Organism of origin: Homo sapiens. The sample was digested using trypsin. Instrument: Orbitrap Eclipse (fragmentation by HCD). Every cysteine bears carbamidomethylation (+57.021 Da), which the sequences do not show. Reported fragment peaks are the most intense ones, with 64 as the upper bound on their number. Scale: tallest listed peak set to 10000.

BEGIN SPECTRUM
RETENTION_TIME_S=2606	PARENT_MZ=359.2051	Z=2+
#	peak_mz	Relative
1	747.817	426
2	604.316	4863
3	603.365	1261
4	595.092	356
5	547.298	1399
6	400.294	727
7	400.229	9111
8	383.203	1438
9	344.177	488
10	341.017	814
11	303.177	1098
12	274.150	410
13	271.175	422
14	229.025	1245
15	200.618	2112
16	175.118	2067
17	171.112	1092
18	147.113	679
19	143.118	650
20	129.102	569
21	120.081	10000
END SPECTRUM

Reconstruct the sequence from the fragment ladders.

The precursor ion (m/z 359.2051, charge 2+) has a neutral mass of 716.396 Da.

The y series goes from the C-terminus, and its starting value is water plus a proton (19.018):
y1 175.118: +156.100 = R
y ion 303.177: +128.059 = possibly Q, or A + G (order not shown)
y ion 400.229: +97.052 = P
y ion 547.298: +147.069 = F
y ion 604.316: +57.018 = G
Gap from the last y ion to MH+: 113.09 = L/I

These singly charged ions give only part of the sequence: LGFP<gap 128.059>R. Mass does not tell L from I, so L stands for either.

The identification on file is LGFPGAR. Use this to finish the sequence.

- GA: calculated 128.059, observed 128.059
Calculated mass 716.397 Da; observed 716.396 Da.

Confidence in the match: firm
Annotated peaks:
y1	175.12
y3	303.18
y4	400.23
y4++	200.62
y5	547.30
y5++	274.15
y6	604.32
b2	171.11
y4-NH3	383.20
a2	143.12
imm(F)	120.08